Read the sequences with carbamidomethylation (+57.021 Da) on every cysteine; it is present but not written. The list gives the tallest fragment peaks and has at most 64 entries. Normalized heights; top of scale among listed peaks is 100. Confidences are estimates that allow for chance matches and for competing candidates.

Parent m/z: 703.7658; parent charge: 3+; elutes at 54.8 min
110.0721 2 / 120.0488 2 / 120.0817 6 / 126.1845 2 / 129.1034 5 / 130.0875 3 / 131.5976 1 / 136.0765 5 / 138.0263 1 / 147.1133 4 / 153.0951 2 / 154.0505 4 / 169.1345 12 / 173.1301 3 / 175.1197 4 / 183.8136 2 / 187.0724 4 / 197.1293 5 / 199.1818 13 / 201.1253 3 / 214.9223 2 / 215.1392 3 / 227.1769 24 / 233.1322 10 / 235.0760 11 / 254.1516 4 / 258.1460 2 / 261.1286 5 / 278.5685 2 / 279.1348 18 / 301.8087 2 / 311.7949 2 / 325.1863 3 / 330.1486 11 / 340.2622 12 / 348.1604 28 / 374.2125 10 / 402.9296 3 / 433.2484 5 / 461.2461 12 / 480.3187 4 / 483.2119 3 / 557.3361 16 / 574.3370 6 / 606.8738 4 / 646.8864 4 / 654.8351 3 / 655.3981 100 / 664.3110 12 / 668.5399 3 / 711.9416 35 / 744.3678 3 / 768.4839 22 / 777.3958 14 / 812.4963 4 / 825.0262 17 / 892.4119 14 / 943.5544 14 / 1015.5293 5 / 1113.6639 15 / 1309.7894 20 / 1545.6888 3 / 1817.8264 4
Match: LSM(ox)IILLPVGIANLKQIEK
Confidence in the match: 99%
Modifications: oxidation on M3
Precursor mass error: +5.3 ppm
Cleavages seen: 10 of 18
Protein match: Serpin B11 (SERPINB11, Q96P15)
Protein's organism: Homo sapiens
Neutral mass: 2108.276 Da
Stretches of unproven order: L1-S2, G10-I11, A12-E18
Interpreted peaks: 129.1034 (y1-H2O), 130.0875 (y1-NH3), 147.1133 (y1), 169.1345 (int PV-CO), 173.1301 (a2), 197.1293 (int PV), 199.1818 (int II-CO), 201.1253 (b2), 227.1769 (int II), 233.1322 (int M(ox)I-CO), 235.0760 (int SM(ox)), 254.1516 (int PVG), 258.1460 (y2-H2O), 261.1286 (int M(ox)I), 330.1486 (b3-H2O), 340.2622 (int IIL), 348.1604 (b3), 374.2125 (int M(ox)II), 433.2484 (a4), 461.2461 (b4), 557.3361 (y10²⁺), 574.3370 (b5), 606.8738 (y11²⁺), 646.8864 (y12-NH3²⁺), 655.3981 (y12²⁺), 711.9416 (y13²⁺), 768.4839 (y14²⁺), 825.0262 (y15²⁺), 943.5544 (y8), 1113.6639 (y10), 1309.7894 (y12)

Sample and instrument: This sample is of Homo sapiens origin. Protein cleavage by trypsin. Fragmentation type: HCD.